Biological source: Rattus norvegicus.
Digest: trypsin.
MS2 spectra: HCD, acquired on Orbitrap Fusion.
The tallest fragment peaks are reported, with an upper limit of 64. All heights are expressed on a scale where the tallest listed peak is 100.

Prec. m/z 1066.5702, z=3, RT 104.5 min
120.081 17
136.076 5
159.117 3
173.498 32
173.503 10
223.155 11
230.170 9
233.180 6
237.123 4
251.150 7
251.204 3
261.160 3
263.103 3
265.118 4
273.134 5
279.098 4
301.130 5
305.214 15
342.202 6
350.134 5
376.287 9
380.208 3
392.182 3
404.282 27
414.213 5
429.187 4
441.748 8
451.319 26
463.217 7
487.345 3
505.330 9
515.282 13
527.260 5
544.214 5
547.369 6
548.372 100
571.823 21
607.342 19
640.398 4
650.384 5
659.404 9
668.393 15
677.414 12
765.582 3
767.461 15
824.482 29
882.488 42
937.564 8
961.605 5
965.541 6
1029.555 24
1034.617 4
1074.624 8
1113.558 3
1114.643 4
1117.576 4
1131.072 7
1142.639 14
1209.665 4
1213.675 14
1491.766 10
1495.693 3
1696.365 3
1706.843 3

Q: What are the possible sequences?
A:
- (+304.21)-VTYVDFLAYDILDQYHIFEPK(+304.21) | 0.99

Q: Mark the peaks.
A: 120.081 F immonium, 136.076 Y immonium, 223.155 int HI-CO, 237.123 int TY-CO, 251.150 int HI, 261.160 int FL, 263.103 int DF, 265.118 int TY, 273.134 int YH-CO, 279.098 int YD, 301.130 int YH, 305.214 tag ion, 342.202 int DIL, 350.134 int AYD, 376.287 a1, 392.182 int YDI, 404.282 b1, 414.213 int YHI, 429.187 int QYH, 451.319 y1, 463.217 int LAYD, 505.330 b2, 527.260 int HIFE, 544.214 int DQYH, 548.372 y2, 640.398 a3, 650.384 b3-H2O, 659.404 y3-H2O, 668.393 b3, 677.414 y3, 767.461 b4, 824.482 y4, 882.488 b5, 937.564 y5, 1029.555 b6, 1074.624 y6, 1114.643 a7, 1131.072 b16++, 1142.639 b7, 1213.675 b8, 1491.766 b10

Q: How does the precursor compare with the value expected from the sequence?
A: That is an error of -2.9 ppm, since the calculated m/z is 1066.5733.

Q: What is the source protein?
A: Glutathione S-transferase Mu 1 (Gstm1, P04905), residues 153 to 173 (not unique: other genes encoding it, 3).

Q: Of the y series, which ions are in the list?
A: y1, y2, y3, y4, y5 and y6.

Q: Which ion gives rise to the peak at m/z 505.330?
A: The ion observed at m/z 505.330 is b2. It represents the first 2 residues (VT), charge 1+.